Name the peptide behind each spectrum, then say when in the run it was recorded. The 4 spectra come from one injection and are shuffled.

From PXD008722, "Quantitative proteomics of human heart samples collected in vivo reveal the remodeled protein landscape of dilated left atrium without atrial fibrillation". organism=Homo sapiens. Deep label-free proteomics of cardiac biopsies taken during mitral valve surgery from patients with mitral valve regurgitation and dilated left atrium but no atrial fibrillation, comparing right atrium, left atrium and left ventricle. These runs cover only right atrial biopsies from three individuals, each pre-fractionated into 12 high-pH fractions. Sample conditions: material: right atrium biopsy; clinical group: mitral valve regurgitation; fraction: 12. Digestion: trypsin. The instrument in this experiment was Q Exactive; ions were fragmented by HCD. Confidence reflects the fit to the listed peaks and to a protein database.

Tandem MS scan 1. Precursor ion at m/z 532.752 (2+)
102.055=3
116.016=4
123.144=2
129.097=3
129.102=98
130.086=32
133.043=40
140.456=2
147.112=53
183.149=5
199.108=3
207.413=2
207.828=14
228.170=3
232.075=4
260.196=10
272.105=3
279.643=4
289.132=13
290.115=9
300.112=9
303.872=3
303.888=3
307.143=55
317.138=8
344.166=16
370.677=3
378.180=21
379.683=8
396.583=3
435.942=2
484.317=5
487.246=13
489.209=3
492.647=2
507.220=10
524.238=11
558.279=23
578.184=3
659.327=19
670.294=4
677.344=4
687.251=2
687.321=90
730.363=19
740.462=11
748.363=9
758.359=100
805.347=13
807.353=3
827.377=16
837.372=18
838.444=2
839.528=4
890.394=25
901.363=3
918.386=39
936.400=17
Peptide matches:
- C[Carbamidomethyl]RLQEAC[Carbamidomethyl]K - 99%
Fragment annotation: y1 = 147.112 | y2 = 307.143 | y3 = 378.180 | y4 = 507.220 | y6 = 748.363 | b2 = 317.138 | b4 = 558.279 | b4²⁺ = 279.643 | b5 = 687.321 | b5²⁺ = 344.166 | b6 = 758.359 | b6²⁺ = 379.683 | b7 = 918.386 | y1-H2O = 129.102 | y1-NH3 = 130.086 | y2-H2O = 289.132 | y2-NH3 = 290.115 | y4-H2O = 489.209 | b2-NH3 = 300.112 | b5-NH3 = 670.294 | b6-H2O²⁺ = 370.677 | b7-NH3 = 901.363 | a1 = 133.043 | a5 = 659.327 | a6 = 730.363 | a7 = 890.394 | p-NH3²⁺ = 524.238 | int(AC[Carbamidomethyl]) = 232.075 | Imm-E = 102.055
Retention time: 7.7 min

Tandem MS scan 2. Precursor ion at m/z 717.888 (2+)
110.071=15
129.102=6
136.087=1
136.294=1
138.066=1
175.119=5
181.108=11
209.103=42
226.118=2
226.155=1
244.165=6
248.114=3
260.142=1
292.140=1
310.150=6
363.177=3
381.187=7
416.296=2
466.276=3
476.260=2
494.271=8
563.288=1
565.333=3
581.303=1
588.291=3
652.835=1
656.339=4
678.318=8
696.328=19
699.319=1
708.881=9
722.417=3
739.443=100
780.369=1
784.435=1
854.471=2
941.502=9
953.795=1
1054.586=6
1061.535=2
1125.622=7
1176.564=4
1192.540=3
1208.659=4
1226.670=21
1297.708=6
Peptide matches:
- HATAISDPPELKR - 99%
Fragment annotation: y1 = 175.119 | y3 = 416.296 | y6 = 739.443 | y7 = 854.471 | y8 = 941.502 | y9 = 1054.586 | y10 = 1125.622 | y11 = 1226.670 | y12 = 1297.708 | b2 = 209.103 | b3 = 310.150 | b4 = 381.187 | b5 = 494.271 | b6 = 581.303 | b7 = 696.328 | y6-NH3 = 722.417 | y11-H2O = 1208.659 | b3-H2O = 292.140 | b4-H2O = 363.177 | b5-H2O = 476.260 | b6-H2O = 563.288 | b7-H2O = 678.318 | a2 = 181.108 | a5 = 466.276 | p-H2O²⁺ = 708.881 | int(PPELK) = 565.333 | Imm-H = 110.071
Retention time: 18.2 min

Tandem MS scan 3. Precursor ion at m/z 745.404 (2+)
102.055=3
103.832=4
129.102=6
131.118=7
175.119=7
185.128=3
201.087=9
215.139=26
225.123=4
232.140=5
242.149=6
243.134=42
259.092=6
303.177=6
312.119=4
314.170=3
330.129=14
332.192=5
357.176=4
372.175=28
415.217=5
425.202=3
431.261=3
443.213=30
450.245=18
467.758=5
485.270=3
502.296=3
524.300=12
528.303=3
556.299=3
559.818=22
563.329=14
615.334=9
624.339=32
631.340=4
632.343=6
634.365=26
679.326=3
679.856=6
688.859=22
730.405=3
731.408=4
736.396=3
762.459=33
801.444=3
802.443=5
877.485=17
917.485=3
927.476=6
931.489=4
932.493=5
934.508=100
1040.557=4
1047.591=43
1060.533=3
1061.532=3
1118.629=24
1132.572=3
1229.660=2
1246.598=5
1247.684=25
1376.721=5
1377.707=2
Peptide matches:
- IEEALGDKAIFAGR - 99%
Fragment annotation: y1 = 175.119 | y2 = 232.140 | y3 = 303.177 | y4 = 450.245 | y5 = 563.329 | y6 = 634.365 | y7 = 762.459 | y8 = 877.485 | y9 = 934.508 | y9²⁺ = 467.758 | y10 = 1047.591 | y10²⁺ = 524.300 | y11 = 1118.629 | y11²⁺ = 559.818 | y12²⁺ = 624.339 | y13 = 1376.721 | y13²⁺ = 688.859 | b2 = 243.134 | b3 = 372.175 | b4 = 443.213 | b5 = 556.299 | b9 = 927.476 | b10 = 1040.557 | y9-NH3 = 917.485 | y12-H2O = 1229.660 | y12-H2O²⁺ = 615.334 | y13-H2O²⁺ = 679.856 | b2-H2O = 225.123 | b4-H2O = 425.202 | a2 = 215.139 | a4 = 415.217 | a5 = 528.303 | p-H2O²⁺ = 736.396 | int(AL) = 185.128 | int(EA) = 201.087 | int(EE) = 259.092 | int(EEA-H2O) = 312.119 | int(EAL) = 314.170 | int(EEA) = 330.129 | Imm-E = 102.055
Probably co-isolated: LQDAEEAVEAVNAK [z=2] - b2 = 242.149 | y3 = 332.192 | b3 = 357.176 | y4 = 431.261 | y5 = 502.296 | y6 = 631.340 | y7 = 730.405 | y8 = 801.444
Retention time: 36.4 min

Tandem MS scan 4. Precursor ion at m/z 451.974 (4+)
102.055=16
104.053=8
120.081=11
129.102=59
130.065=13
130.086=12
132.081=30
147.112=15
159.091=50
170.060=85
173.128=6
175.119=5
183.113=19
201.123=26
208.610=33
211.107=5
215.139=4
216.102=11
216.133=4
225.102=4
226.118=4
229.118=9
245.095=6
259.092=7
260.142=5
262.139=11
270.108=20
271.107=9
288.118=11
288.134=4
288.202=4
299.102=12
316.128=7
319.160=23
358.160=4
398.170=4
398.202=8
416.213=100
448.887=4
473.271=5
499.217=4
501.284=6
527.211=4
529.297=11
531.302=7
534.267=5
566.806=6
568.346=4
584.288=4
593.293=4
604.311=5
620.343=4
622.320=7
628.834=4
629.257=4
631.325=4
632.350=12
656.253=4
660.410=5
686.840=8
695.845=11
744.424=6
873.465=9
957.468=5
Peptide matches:
- WEVEEMKESKLPGDK - 99%
Fragment annotation: y1 = 147.112 | y2 = 262.139 | y3 = 319.160 | y4 = 416.213 | y4²⁺ = 208.610 | y5 = 529.297 | y7 = 744.424 | y8 = 873.465 | y9²⁺ = 501.284 | y10²⁺ = 566.806 | y11²⁺ = 631.325 | y12²⁺ = 695.845 | b2 = 316.128 | y1-H2O = 129.102 | y1-NH3 = 130.086 | y4-H2O = 398.202 | y11-H2O²⁺ = 622.320 | a2 = 288.134 | int(EV-CO) = 201.123 | int(EV-H2O) = 211.107 | int(SK) = 216.133 | int(EV) = 229.118 | int(EE) = 259.092 | int(MK) = 260.142 | int(PGD) = 270.108 | int(EVE) = 358.160 | int(KESK) = 473.271 | Imm-E = 102.055 | Imm-M = 104.053 | Imm-W = 159.091
Retention time: 31.5 min